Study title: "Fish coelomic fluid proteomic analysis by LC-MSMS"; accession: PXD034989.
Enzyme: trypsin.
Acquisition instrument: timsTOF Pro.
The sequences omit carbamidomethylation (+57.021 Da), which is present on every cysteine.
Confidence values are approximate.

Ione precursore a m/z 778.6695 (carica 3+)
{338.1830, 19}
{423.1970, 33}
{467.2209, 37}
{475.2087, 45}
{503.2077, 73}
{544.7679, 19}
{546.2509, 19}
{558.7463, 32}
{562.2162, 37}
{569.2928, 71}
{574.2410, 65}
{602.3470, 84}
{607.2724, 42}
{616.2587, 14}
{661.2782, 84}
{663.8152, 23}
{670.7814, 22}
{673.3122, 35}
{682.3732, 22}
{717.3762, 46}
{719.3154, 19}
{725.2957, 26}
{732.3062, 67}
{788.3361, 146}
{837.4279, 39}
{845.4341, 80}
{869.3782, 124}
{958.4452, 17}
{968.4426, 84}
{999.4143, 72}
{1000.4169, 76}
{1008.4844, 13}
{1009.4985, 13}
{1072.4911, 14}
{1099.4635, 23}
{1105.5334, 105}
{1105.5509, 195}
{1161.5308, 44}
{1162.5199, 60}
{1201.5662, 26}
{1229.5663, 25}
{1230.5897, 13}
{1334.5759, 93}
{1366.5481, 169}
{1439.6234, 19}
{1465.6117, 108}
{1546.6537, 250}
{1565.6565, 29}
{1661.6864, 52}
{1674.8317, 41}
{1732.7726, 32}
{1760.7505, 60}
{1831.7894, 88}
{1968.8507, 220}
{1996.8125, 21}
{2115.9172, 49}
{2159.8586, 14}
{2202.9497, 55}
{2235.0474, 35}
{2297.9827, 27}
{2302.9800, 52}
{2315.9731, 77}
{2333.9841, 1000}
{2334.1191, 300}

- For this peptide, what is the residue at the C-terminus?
  Residue: arginine (R).

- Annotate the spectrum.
  y2 = 338.18, HAVD internal = 423.20, y3 = 467.22, a4 = 475.21, b4 = 503.21, a5 = 546.25, b5 = 574.24, b6 = 673.31, y12²⁺ = 725.30, b7 = 788.34, y6 = 869.38, y7 = 968.44, b9 = 1000.42, y9 = 1162.52, y11 = 1334.58, b13 = 1366.55, b14 = 1465.61, y13 = 1546.65, y14 = 1661.69, y15 = 1760.75, y16 = 1831.79, y17 = 1968.85, b18 = 1996.81, y18 = 2115.92, b19 = 2159.86, y19 = 2202.95, parent = 2333.98

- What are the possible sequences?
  {"MSFHAVDPDGDGHVTWDEYR": "very high"}

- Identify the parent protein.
  45 kDa calcium-binding protein (GSONMT00014203001, A0A060XB83, Oncorhynchus mykiss), residues 178 to 197; the same sequence is also encoded elsewhere (other genes: 7).